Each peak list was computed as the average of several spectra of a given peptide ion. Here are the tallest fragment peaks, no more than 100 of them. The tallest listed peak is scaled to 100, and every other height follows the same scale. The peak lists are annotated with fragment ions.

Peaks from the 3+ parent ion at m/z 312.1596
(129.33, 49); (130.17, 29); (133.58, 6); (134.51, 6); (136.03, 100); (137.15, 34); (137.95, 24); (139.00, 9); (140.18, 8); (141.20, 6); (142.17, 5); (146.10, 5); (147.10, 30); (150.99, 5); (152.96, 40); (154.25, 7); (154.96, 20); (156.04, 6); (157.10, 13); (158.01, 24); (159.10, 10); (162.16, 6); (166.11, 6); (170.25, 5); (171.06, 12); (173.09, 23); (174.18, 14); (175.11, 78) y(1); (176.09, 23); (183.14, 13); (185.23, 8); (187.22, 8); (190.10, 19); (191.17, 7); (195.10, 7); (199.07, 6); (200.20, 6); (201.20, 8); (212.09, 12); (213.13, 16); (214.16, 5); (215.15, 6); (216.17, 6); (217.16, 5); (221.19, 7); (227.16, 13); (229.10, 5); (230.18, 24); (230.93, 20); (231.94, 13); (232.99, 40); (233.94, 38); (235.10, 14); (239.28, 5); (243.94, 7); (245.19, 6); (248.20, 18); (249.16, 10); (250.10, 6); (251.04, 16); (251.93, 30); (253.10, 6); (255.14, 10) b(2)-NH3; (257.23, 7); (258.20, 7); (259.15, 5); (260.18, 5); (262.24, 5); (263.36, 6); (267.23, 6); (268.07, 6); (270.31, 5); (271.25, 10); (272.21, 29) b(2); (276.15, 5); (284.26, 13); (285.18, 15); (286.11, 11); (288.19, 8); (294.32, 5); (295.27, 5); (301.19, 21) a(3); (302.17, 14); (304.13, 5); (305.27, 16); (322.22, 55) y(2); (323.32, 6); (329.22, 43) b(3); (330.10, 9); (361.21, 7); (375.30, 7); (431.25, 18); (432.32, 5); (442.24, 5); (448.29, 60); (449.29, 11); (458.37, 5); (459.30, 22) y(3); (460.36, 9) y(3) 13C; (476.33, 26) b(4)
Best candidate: RDGFHFR
Certainty: probable
Theoretical neutral mass: 933.4569 Da
Share of listed intensity explained: 19%
Residues the ladder does not order: R1-D2

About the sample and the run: Sample source (organism): Zea mays. Fragmentation by HCD. Fragment tolerance: 0.5 m/z.